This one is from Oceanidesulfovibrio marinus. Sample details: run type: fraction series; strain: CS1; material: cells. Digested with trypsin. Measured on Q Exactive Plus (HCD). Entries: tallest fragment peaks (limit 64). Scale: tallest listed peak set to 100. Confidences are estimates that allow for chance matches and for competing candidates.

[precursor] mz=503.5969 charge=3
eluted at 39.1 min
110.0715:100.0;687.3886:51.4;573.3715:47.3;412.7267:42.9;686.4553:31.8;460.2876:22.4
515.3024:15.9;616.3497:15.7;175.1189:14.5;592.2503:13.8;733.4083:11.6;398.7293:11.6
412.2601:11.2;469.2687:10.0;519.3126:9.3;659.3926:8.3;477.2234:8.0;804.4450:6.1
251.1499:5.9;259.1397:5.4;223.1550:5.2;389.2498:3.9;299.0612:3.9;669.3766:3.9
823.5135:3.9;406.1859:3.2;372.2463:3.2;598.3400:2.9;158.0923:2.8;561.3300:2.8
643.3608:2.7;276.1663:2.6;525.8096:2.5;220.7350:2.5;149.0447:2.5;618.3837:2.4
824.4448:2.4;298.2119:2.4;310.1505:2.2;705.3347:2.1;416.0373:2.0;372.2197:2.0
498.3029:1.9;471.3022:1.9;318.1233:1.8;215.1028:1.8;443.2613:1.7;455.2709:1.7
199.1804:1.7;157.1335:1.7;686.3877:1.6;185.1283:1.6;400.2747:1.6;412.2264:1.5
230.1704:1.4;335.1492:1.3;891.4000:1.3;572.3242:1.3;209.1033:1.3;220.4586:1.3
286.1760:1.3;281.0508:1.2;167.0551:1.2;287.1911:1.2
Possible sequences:
1) [TMT6plex]-AAFVDAIDAAC[Carbamidomethyl]R [99%]
Modifications: a TMT 6/10/11-plex tag on the N-terminus and carbamidomethylation on C11
Calculated monoisotopic mass: 1507.7656 Da
Mass error: +2.2 ppm
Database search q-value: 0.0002
Protein: Pyrroline-5-carboxylate reductase (proC, A0A6P1ZEE9)
Residues whose order the peaks leave open: A1-A2
What each peak is:
158.0923 → y1-NH3
175.1189 → y1
230.1704 → cleaved tag
318.1233 → y2-NH3
335.1492 → y2
372.2463 → b2
406.1859 → y3
477.2234 → y4
519.3126 → b3
592.2503 → y5
618.3837 → b4
705.3347 → y6
733.4083 → b5
804.4450 → b6
891.4000 → y8